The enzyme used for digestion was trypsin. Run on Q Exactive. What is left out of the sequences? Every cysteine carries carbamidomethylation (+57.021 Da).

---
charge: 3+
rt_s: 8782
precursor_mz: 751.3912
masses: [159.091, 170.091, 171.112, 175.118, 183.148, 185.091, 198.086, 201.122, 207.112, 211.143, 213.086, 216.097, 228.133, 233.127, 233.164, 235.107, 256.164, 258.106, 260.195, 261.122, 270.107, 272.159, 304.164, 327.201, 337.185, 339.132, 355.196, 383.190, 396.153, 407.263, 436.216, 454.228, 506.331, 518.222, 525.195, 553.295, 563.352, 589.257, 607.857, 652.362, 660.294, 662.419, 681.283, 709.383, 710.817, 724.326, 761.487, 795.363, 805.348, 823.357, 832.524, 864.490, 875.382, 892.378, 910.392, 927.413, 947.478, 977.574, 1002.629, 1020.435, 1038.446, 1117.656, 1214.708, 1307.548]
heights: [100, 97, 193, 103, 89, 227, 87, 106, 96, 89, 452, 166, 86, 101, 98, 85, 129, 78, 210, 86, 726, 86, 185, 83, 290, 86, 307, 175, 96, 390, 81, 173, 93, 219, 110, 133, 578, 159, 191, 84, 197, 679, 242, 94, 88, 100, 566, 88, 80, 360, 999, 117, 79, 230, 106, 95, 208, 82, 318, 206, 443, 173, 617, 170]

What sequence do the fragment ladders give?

Since the precursor at m/z 751.3912 has charge 3+, its neutral mass is 2251.152 Da.

y series, C-terminal residue first, counted from water plus a proton (19.018):
y2 260.195: +241.177 = a gap that could be K + L/I
y3 407.263: +147.068 = F
y4 506.331: +99.068 = V
y5 563.352: +57.021 = G
y6 662.419: +99.067 = V
y7 761.487: +99.068 = V
y8 832.524: +71.037 = A
y10 1002.629: +170.105 = a gap that could be A + V, or G + L/I
y11 1117.656: +115.027 = D
y12 1214.708: +97.052 = P
Last y -> MH+ (whole peptide): 1037.45 = a gap of unknown composition

From the N-terminus, the b series, with one proton (1.007) as its origin:
b2 261.122: +260.115 = a gap that could be L/I + M(+15.99), or P + Y
b 681.283: +420.161 = a gap of unknown composition
b 823.357: +142.074 = a gap consistent with A + A
b 910.392: +87.035 = S
b 1038.446: +128.054 = Q
b 1307.548: +269.102 = a gap of unknown composition

Joining the ladders at b 1307.548 and y 1002.629: 57.01 = G
Joining the ladders at b 1307.548 and y 832.524: 113.09 = L/I

Partial sequence: {260.115}{420.161}{142.074}SQPDGLAVVGVF{241.177}. Any L could be I.

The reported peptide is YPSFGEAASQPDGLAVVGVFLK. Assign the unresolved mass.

YP accounts for the 260.115 gap (calc. 260.116).
SFGE accounts for the 420.161 gap (calc. 420.164).
AA accounts for the 142.074 gap (calc. 142.074).
LK accounts for the 241.177 gap (calc. 241.179).
Its calculated mass is 2251.152 Da, and the precursor gives 2251.152.

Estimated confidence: confident
Fragment matches:
ion	m/z
int. GL	171.112
int. PS	185.091
int. SQ-H2O	198.086
int. SF-CO	207.112
int. PD	213.086
int. SQ	216.097
a2	233.127
int. SF	235.107
int. VVG	256.164
int. GEA	258.106
y2	260.195
b2	261.122
int. PDG	270.107
int. GVF	304.164
int. AVVG	327.201
int. PDGL	383.190
y3	407.263
int. PDGLA	454.228
y4	506.331
int. PSFGE	518.222
int. PDGLAV	553.295
y5	563.352
int. PSFGEA	589.257
y12^2	607.857
y6	662.419
b6	681.283
y7	761.487
a8	795.363
b8-H2O	805.348
b8	823.357
y8	832.524
b9-H2O	892.378
b9	910.392
y10	1002.629
b10-H2O	1020.435
b10	1038.446
y11	1117.656
y12	1214.708
b13	1307.548